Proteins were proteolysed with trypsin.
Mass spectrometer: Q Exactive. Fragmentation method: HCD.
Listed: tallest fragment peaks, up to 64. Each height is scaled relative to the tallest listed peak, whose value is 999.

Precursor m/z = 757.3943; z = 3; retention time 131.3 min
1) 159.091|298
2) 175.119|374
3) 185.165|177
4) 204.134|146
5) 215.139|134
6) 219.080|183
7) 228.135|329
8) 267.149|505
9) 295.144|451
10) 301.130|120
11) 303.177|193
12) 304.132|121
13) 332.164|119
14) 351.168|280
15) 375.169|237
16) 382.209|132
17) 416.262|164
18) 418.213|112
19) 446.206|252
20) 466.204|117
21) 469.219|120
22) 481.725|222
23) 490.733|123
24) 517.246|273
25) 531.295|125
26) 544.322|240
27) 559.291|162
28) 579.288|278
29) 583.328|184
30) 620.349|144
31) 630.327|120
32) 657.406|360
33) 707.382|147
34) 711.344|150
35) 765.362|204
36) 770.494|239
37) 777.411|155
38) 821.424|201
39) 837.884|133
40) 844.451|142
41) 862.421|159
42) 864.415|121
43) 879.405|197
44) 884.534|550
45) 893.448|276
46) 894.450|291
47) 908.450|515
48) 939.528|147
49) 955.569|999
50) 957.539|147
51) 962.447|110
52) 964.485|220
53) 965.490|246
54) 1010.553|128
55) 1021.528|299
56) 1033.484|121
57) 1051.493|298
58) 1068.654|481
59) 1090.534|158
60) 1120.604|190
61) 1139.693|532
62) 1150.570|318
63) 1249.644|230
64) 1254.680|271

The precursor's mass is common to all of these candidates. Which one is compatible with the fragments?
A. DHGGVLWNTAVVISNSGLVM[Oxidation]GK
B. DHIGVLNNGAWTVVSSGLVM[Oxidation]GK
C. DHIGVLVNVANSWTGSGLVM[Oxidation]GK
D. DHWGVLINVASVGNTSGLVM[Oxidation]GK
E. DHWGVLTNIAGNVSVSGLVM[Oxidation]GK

A = DHGGVLWNTAVVISNSGLVM[Oxidation]GK. The matched b and y ions number 16 for A, 4 for B, 4 for C, 5 for D and 4 for E.

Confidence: 99%
Fragment matches:
Imm-W 159.091
y2 204.134
VM[Oxidation]G internal 304.132
y3 351.168
b5 466.204
b9-18(2+) 481.725
b9(2+) 490.733
b10-18(2+) 517.246
b6 579.288
y6 620.349
y7 707.382
b7 765.362
y8 821.424
y9-64 844.451
b8 879.405
y9 908.450
y10-64 957.539
b9-18 962.447
y10 1021.528
b10-18 1033.484
b10 1051.493
y11 1120.604
b11 1150.570
b12 1249.644
Another precursor seems to contribute: AGVM[Oxidation]ALANLLQIQR/2 at m/z 757.43, with y1 175.119, b3 228.135, y2 303.177, b4 375.169, y3 416.262, b5 446.206, y4 544.322, b6 559.291, b7 630.327, y5 657.406, y7 884.534, y8 955.569, y9 1068.654, y10 1139.693